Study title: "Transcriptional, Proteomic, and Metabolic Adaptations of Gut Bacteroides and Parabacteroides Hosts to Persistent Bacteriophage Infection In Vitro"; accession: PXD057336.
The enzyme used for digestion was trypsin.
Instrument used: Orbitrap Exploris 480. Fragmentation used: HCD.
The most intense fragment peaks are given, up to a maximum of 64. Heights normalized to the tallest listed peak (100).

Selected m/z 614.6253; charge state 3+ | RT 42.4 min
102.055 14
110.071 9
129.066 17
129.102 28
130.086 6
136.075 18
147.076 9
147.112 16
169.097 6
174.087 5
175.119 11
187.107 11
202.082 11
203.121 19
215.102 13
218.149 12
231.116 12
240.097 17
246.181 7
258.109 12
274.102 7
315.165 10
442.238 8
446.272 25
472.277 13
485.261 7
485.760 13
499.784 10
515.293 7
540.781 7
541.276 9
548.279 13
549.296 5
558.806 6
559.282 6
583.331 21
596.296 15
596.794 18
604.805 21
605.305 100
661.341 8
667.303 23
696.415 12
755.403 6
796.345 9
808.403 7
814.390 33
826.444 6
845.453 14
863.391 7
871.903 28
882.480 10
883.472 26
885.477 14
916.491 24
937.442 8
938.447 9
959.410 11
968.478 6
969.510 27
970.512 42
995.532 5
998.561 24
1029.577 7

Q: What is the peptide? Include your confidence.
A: {"VDSTRPVQYEGGGYDAK": "99%"}

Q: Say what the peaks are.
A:
- y15++, 814.390
- y1-H2O, 129.102
- y16++, 871.903
- y7, 667.303
- imm. Y, 136.075
- y1, 147.112
- imm. E, 102.055
- b2, 215.102
- y2, 218.149
- a2, 187.107
- y9, 959.410
- y3-H2O, 315.165
- y8, 796.345
- b5-H2O, 541.276
- b8++, 442.238
- y16-NH3++, 863.391
- b7, 755.403
- b5, 559.282
- y1-NH3, 130.086

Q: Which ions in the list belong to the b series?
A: b2, b5, b7 and b8.